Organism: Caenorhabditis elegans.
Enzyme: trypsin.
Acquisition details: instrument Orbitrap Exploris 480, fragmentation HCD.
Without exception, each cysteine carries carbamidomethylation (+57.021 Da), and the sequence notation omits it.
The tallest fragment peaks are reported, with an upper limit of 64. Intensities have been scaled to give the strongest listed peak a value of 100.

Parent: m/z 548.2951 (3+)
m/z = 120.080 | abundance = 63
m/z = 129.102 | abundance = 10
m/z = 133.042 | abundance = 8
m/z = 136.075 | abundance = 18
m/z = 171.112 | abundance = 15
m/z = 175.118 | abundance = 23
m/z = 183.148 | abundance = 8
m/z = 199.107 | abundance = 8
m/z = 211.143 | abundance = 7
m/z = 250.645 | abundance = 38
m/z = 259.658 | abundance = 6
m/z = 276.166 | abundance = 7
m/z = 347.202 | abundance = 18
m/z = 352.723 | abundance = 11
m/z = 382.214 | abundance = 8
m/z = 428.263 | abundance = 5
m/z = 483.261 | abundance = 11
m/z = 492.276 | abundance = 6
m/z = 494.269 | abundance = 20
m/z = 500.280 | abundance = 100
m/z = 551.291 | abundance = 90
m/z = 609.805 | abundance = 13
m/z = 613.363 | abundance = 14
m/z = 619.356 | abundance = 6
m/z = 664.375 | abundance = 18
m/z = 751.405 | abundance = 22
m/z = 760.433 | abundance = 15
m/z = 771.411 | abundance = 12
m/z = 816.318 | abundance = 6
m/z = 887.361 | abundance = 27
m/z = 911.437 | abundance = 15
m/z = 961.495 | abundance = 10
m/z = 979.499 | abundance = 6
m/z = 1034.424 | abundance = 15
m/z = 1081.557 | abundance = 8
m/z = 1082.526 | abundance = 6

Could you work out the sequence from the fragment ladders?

Precursor record: m/z 548.2951 | charge 3+ | neutral mass 1641.863 Da.

y series, read from the C-terminus, beginning at water plus a proton (19.018):
y1 175.118: +156.100 = R
y2 276.166: +101.048 = T
y3 347.202: +71.036 = A
y4 494.269: +147.067 = F
y5 551.291: +57.022 = G
y6 664.375: +113.084 = L/I
y7 751.405: +87.030 = S
y8 911.437: +160.032 = C(+57.02)
The whole peptide (MH+) lies 731.43 above the last y ion, matching a gap that this step does not resolve

The b ladder begins at 1.007 (a proton) and is read from the N-terminus:
b2 199.107: +198.100 = tentatively P + T, order unknown
b 619.356: +420.249 = a gap that this step does not resolve
b 979.499: +360.143 = a gap that this step does not resolve

From b 619.356, y 911.437 and the neutral mass: 113.09 = L/I

Result: {198.100}{420.249}LCSLGFATR, incomplete where a mass is shown. I and L are not distinguished.

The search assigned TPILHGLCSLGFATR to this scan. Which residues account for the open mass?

TP accounts for the 198.100 gap (calc. 198.100).
ILHG accounts for the 420.249 gap (calc. 420.249).
Whole peptide: calculated 1641.866 Da, measured 1641.863.

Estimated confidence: high
Explained peaks: {"551.291": "y5", "120.080": "imm(F)", "175.118": "y1", "751.405": "y7", "494.269": "y4", "347.202": "y3", "664.375": "y6", "911.437": "y8", "171.112": "a2", "609.805": "y11++", "771.411": "y14++", "961.495": "b9-H2O", "199.107": "b2", "133.042": "imm(C(cam))", "183.148": "internal PI-CO", "276.166": "y2", "211.143": "internal PI", "619.356": "b6", "979.499": "b9"}